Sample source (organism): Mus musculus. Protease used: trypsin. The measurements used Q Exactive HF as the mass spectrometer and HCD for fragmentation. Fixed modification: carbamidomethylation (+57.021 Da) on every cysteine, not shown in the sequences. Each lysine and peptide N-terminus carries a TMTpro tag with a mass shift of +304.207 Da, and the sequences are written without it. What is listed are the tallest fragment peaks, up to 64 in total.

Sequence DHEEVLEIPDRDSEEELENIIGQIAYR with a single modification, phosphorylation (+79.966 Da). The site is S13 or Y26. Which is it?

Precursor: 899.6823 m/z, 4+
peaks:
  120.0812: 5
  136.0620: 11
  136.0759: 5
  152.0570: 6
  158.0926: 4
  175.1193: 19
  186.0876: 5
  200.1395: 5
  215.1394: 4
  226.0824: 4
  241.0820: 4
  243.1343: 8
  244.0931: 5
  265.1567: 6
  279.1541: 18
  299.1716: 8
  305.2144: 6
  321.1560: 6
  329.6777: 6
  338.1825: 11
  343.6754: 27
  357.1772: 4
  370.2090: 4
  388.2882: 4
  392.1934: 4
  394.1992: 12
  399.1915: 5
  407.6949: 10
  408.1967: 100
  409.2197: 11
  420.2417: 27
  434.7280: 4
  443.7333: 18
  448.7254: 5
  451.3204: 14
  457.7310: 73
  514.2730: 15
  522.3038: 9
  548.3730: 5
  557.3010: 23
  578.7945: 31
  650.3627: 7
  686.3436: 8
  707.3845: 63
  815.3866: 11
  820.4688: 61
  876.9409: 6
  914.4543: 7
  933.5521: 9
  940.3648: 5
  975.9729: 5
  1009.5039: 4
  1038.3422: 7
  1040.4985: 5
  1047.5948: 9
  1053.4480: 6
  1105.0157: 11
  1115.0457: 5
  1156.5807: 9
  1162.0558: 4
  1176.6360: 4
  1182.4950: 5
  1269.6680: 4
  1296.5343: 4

Looking at y3 at 409.2197, y6 at 707.3845 and y7 at 820.4688, the match is with S13, not with Y26. The site turns out to be S13: DHEEVLEIPDRDS(ph)EEELENIIGQIAYR.

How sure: confident, 99%
Peak labels: 136.0759 -> imm(Y) | 158.0926 -> y1-NH3 | 175.1193 -> y1 | 186.0876 -> internal-GQ | 215.1394 -> internal-LE-CO | 226.0824 -> internal-EN-H2O | 243.1343 -> internal-LE | 244.0931 -> internal-EN | 279.1541 -> b2++ | 299.1716 -> internal-IGQ | 305.2144 -> cleaved tag | 321.1560 -> y2-NH3 | 338.1825 -> y2 | 343.6754 -> b3++ | 357.1772 -> internal-LEN | 370.2090 -> internal-GQIA | 392.1934 -> y3-NH3 | 399.1915 -> b4-H2O++ | 408.1967 -> b4++ | 409.2197 -> y3 | 420.2417 -> b1 | 448.7254 -> b5-H2O++ | 457.7310 -> b5++ | 514.2730 -> b6++ | 522.3038 -> y4 | 557.3010 -> b2 | 578.7945 -> b7++ | 650.3627 -> y5 | 686.3436 -> b3 | 707.3845 -> y6 | 815.3866 -> b4 | 820.4688 -> y7 | 876.9409 -> b12++ | 914.4543 -> b5 | 933.5521 -> y8 | 975.9729 -> b14-H3PO4++ | 1040.4985 -> b15-H3PO4++ | 1047.5948 -> y9 | 1105.0157 -> b16-H3PO4++ | 1115.0457 -> y19-H3PO4++ | 1156.5807 -> b7 | 1176.6360 -> y10 | 1269.6680 -> b8